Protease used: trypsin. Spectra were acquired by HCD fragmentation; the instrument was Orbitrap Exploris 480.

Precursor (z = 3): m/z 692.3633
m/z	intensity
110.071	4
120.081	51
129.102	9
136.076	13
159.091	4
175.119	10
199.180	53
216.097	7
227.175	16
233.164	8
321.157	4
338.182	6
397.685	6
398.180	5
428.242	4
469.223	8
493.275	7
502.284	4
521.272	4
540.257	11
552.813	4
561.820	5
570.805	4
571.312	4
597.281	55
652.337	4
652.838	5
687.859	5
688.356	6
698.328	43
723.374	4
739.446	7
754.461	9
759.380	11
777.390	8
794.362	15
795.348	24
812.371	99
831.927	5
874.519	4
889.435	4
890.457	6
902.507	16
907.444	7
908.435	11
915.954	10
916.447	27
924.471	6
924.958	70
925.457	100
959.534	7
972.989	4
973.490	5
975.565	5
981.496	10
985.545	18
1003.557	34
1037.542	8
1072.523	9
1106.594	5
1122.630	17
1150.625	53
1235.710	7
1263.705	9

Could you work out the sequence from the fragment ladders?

The 3+ precursor at m/z 692.3633 corresponds to a neutral mass of 2074.068 Da.

In the y series, reading runs from the C-terminus and begins at water plus a proton (19.018):
y1 175.119: +156.101 = R
y2 338.182: +163.063 = Y
y3 469.223: +131.041 = M
y4 540.257: +71.034 = A
y5 597.281: +57.024 = G
y6 698.328: +101.047 = T
y7 812.371: +114.043 = N
y8 925.457: +113.086 = L/I
y9 1072.523: +147.066 = F
From the last y ion up to MH+: 1002.55 = an unresolved gap

Reading from the N-terminal end, the b series starts at a proton (1.007):
b2 227.175: +226.168 = possibly L/I + L/I
b 739.446: +512.271 = an unresolved gap
b 902.507: +163.061 = Y
b 1003.557: +101.050 = T
b 1150.625: +147.068 = F
b 1263.705: +113.080 = L/I

From these steps alone: (226.168 Da)(512.271 Da)YTFLNTGAMYR. Leu and Ile weigh the same, so both are written L.

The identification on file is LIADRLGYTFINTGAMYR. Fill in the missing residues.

The gap of 226.168 is LI, calculated 226.168.
The gap of 512.271 is ADRLG, calculated 512.271.
Peptide mass: 2074.067 Da (calculated).

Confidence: almost certain, 99%
Peak assignments: [(925.457, "y_8"), (812.371, "y_7"), (924.958, "y_16(2+)"), (597.281, "y_5"), (199.180, "a_2"), (1150.625, "b_10"), (120.081, "immonium F"), (698.328, "y_6"), (1003.557, "b_9"), (916.447, "y_16-NH3(2+)"), (795.348, "y_7-NH3"), (985.545, "b_9-H2O"), (1122.630, "a_10"), (227.175, "b_2"), (902.507, "b_8"), (794.362, "y_7-H2O"), (136.076, "immonium Y"), (540.257, "y_4"), (908.435, "y_8-NH3"), (175.119, "y_1"), (915.954, "y_16-H2O(2+)"), (981.496, "y_17(2+)"), (1072.523, "y_9"), (1263.705, "b_11"), (469.223, "y_3"), (1235.710, "a_11"), (739.446, "b_7"), (907.444, "y_8-H2O"), (216.097, "int NT"), (493.275, "b_9-H2O(2+)"), (397.685, "y_7-H2O(2+)"), (338.182, "y_2"), (973.490, "y_17-NH3(2+) isotope"), (398.180, "y_7-NH3(2+)"), (831.927, "y_14(2+)"), (975.565, "a_9"), (889.435, "y_15(2+)"), (874.519, "a_8"), (502.284, "b_9(2+)"), (972.989, "y_17-NH3(2+)"), (321.157, "y_2-NH3")]